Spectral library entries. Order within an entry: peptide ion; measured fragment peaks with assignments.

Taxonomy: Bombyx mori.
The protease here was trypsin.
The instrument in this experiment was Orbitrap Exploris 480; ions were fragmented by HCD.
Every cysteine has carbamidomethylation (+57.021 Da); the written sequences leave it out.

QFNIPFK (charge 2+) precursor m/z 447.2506
101.072 14 a1
120.082 35 imm. F
129.103 27 y1-18
130.087 29 y1-17
147.114 50 y1
183.114 4
186.093 5
200.141 11
203.119 3
217.135 32 internal PF-28
230.130 12
231.114 59
245.130 24 internal PF
248.141 10 a2
258.125 9 b2-18
259.109 21 b2-17
262.121 5 internal FN
263.142 4
276.136 3 b2
276.172 5 y2-18
294.183 40 y2
328.131 8
345.157 3
361.028 5
372.169 29 b3-18
373.153 45 b3-17
373.224 3 y3-18
390.179 5 b3
391.236 100 y3
438.246 12 prec-18^2
441.215 9
457.259 12
458.248 6
485.254 37 b4-18
504.322 8 y4
582.307 5 b5-18
601.339 6 y5-17
618.365 9 y5
729.376 4 b6-18
765.432 4 y6
ID confidence: almost certain

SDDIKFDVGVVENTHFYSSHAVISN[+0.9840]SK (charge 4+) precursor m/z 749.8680
216.136 11 y2-18
223.109 17
234.146 100 y2
316.167 10 y6-17^2
318.095 70 b3
333.194 53
349.174 17 y3
403.185 16 a4
431.179 12 b4
432.260 10
436.206 28 y4
445.213 13
473.202 10
521.766 10
547.293 10
549.293 21 y5
646.363 10
648.362 21 y6
719.398 21 y7
740.364 12
740.855 19
790.414 14
791.419 16
821.373 16 b7
911.434 12 y16^2
928.474 11
960.972 12 y17^2
967.393 11
977.465 29 b9
1030.514 11 y10
1042.518 14
1047.453 10
1048.452 22
1062.496 12 b19-17^2
1065.462 9
1066.462 19
1076.531 21 b10
1164.526 17
1165.529 49
1193.589 10 y11
ID confidence: almost certain